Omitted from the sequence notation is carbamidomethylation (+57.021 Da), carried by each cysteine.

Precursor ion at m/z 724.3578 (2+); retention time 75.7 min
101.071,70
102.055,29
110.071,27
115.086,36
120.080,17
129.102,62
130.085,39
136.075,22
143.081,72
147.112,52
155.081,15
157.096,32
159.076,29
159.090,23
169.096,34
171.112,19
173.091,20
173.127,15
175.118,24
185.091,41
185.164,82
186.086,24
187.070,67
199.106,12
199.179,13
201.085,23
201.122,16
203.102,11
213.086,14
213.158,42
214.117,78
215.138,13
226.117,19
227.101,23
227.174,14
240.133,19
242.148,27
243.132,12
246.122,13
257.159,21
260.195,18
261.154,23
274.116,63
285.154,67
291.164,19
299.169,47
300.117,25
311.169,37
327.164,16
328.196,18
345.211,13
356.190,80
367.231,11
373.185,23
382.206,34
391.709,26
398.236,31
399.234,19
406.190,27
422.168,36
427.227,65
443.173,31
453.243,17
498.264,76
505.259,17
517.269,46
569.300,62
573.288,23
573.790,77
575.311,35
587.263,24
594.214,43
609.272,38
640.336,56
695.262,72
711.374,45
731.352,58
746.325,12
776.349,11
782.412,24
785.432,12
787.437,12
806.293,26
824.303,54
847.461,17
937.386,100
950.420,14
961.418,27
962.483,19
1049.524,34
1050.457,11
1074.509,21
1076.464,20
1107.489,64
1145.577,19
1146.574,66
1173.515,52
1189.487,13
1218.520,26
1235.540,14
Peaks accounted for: 147.112 is y1; 422.168 is y3; 594.214 is y5; 695.262 is y6; 824.303 is y7; 937.386 is y8; 1107.489 is y10; 1235.540 is y11; 213.158 is b2; 398.236 is b4; 129.102 is y1-H2O; 130.085 is y1-NH3; 806.293 is y7-H2O; 1218.520 is y11-NH3; 609.272 is y11-H2O 2+; 185.164 is a2; 299.169 is int(LQG); 101.071 is immonium Q; 102.055 is immonium E
ID: VLQGILETGDCDK
Reliability: firm, 99%
Other possibilities: n/a
Chemical formula: C60H102N16O23S
Calculated monoisotopic mass: 1446.7024 Da
Precursor mass error: -1.0 ppm
Explained intensity: 28%
Taxon: Sparus aurata
Measured neutral mass: 1446.701 Da

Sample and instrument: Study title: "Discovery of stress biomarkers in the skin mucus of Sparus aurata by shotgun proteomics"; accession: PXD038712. Species of origin: Sparus aurata. Recorded for this sample: material: skin mucus; treatment: repeated net-handling. The proteins had been digested by trypsin. Analysis was carried out on Q Exactive.